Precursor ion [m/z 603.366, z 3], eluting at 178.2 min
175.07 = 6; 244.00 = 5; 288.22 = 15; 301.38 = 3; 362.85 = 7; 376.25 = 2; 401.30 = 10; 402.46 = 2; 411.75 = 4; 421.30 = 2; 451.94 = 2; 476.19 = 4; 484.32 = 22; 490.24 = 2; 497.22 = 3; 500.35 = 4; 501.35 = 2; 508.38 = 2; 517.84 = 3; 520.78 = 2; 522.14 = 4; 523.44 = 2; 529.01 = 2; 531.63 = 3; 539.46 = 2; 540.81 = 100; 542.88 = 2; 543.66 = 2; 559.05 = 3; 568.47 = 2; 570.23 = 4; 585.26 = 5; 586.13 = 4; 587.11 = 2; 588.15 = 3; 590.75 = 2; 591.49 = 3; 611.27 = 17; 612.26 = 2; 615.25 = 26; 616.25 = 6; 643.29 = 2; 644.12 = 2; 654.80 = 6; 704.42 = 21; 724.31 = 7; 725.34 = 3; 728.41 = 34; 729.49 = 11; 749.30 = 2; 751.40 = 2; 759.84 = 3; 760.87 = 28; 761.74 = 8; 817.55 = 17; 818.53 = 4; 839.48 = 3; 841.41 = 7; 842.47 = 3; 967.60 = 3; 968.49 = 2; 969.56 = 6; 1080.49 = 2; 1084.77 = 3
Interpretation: [TMT6plex]-APVNIDQLIDVILR - 0.99
Elemental formula: C79[13C]4H143N20[15N]O23
Cleavages seen: 11 of 13
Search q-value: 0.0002
From protein: Acetyl-CoA synthetase (PAPYR_1269, A0ABQ8UX06)
Taxon: Paratrimastix pyriformis
Matched peaks: 540.81 b8++; 728.41 y6; 760.87 b12++; 615.25 y5; 484.32 b7++; 704.42 b11++; 817.55 b13++; 611.27 b4; 288.22 y2; 729.49 y6 M+1; 401.30 y3; 841.41 y7; 724.31 b5; 969.56 y8; 654.80 b10++; 175.07 y1; 616.25 y5 M+1; 500.35 y4; 839.48 b6; 842.47 y7 M+1; 1084.77 y9; 967.60 b7; 497.22 b3; 725.34 b5 M+1; 421.30 y7++; 542.88 y9++; 402.46 y3 M+1; 968.49 b7 M+1; 1080.49 b8; 612.26 b4 M+1

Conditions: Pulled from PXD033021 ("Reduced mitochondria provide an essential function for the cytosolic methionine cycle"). This one is from Paratrimastix pyriformis. Conditions of this sample: material: cells; tmt channels: differential centrifugation subcellular fractions (LOPIT). Protease for the digest: trypsin. Instrument: Orbitrap Fusion; fragmentation: CID. Fragment masses are of low resolution, good to about 0.5 m/z.